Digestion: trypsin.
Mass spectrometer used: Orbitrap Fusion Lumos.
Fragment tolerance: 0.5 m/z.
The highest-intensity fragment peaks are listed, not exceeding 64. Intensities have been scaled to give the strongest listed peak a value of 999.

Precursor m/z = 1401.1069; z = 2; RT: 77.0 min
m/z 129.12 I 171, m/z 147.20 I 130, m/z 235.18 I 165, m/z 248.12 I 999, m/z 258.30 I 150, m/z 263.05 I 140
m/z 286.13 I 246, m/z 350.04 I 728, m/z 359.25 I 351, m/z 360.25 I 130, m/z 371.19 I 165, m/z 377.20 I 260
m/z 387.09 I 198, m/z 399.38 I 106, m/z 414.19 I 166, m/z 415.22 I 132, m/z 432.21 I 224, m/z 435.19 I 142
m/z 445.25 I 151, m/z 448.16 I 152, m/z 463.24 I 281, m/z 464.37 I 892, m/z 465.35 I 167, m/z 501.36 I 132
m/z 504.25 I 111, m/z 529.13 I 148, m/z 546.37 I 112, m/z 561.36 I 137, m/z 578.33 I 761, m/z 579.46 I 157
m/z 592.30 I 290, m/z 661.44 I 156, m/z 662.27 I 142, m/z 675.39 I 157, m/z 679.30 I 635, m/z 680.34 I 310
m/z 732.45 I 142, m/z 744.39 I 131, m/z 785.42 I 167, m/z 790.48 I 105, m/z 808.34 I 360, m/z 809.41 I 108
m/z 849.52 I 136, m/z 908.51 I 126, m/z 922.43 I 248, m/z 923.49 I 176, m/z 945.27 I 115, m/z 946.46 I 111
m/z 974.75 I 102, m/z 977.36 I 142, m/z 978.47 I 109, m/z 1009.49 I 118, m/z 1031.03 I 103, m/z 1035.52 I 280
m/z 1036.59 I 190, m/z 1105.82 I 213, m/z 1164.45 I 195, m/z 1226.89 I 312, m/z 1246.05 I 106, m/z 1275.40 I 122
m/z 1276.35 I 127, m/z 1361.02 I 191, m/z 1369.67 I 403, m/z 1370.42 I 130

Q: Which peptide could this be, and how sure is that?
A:
1) SM(ox)DLEQEC(cam)ETLREELNETNSETK (0.99)

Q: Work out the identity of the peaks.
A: 147.20 [y1] | 248.12 [y2] | 377.20 [y3] | 464.37 [y4] | 578.33 [y5] | 679.30 [y6] | 808.34 [y7] | 922.43 [y8] | 1035.52 [y9] | 1164.45 [y10] | 1226.89 [y20^2+] | 235.18 [b2] | 350.04 [b3] | 463.24 [b4] | 592.30 [b5] | 1009.49 [b8] | 129.12 [y1-H2O] | 445.25 [b4-H2O] | 435.19 [a4] | 465.35 [y4 13C] | 579.46 [y5 13C] | 680.34 [y6 13C] | 809.41 [y7 13C] | 923.49 [y8 13C] | 1036.59 [y9 13C]

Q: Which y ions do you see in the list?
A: y1, y2, y3, y4, y5, y6, y7, y8, y9, y10 and y20.

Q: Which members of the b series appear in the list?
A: b2, b3, b4, b5 and b8.

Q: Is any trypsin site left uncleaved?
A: 1: after R12.